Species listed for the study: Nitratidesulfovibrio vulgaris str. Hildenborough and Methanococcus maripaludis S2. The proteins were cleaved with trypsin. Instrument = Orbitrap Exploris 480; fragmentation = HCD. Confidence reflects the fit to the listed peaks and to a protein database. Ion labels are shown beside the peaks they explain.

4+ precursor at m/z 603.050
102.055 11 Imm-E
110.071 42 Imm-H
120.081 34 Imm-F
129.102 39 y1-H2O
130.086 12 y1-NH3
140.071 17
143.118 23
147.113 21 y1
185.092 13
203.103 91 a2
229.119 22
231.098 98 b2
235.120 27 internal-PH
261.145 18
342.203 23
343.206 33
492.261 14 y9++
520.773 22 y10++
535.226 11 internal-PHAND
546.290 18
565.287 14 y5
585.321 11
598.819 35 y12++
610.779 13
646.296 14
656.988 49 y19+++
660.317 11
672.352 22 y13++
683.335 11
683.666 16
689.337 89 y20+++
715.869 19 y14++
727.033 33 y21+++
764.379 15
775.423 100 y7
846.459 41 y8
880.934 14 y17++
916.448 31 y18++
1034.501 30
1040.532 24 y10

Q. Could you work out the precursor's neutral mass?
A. The neutral mass is 2408.171 Da, from (m/z − 1.00728) × 4.

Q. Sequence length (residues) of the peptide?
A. 23 residues.

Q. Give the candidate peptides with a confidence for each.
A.
- TEIPHANDTSFGVGHAPLSTTEK (0.99)